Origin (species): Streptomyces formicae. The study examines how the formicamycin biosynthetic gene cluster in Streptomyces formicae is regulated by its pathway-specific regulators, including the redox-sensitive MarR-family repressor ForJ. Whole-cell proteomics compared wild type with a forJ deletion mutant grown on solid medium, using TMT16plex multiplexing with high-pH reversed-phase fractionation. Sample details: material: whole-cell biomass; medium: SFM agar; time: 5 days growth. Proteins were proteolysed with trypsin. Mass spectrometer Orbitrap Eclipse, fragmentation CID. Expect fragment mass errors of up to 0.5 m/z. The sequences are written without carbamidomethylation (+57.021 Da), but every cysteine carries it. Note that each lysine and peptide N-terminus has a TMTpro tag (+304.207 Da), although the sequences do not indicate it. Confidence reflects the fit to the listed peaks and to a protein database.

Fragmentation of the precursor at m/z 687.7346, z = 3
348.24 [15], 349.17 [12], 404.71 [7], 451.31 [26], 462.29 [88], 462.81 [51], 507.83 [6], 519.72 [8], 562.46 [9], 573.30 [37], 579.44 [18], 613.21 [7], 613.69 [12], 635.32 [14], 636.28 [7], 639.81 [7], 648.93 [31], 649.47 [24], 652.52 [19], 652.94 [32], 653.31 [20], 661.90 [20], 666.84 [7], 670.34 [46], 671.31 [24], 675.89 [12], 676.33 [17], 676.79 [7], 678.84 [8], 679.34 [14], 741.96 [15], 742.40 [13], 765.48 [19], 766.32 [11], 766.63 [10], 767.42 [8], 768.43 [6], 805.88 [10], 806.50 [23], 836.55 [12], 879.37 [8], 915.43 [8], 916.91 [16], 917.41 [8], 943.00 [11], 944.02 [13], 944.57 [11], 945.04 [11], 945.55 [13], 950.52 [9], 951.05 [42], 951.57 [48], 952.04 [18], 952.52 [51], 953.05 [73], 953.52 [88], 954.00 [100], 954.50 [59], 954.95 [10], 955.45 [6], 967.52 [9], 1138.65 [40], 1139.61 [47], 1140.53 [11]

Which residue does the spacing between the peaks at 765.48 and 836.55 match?
The two peaks differ by 71.07; this matches alanine (A), residue mass 71.04.

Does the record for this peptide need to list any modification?
Nope.

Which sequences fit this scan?
  AKDNSTAWQK: very high, 99%

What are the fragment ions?
b3²⁺ = 462.29 | y7 = 1138.65 | b7²⁺ = 648.93 | y1 = 451.31 | y3 = 765.48 | y2 = 579.44 | a1 = 348.24 | b8²⁺ = 741.96 | y4 = 836.55 | b6²⁺ = 613.69 | y3 M+1 = 766.32 | b9²⁺ = 805.88 | b7-H2O²⁺ = 639.81 | b2²⁺ = 404.71

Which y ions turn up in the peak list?
y1, y2, y3, y4 and y7.

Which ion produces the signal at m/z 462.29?
What appears at m/z 462.29 is b3²⁺, namely the first 3 residues (AKD), charge 2+.

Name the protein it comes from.
Putative secreted protease (KY5_3060c, A0A291Q939), residues 160 to 169.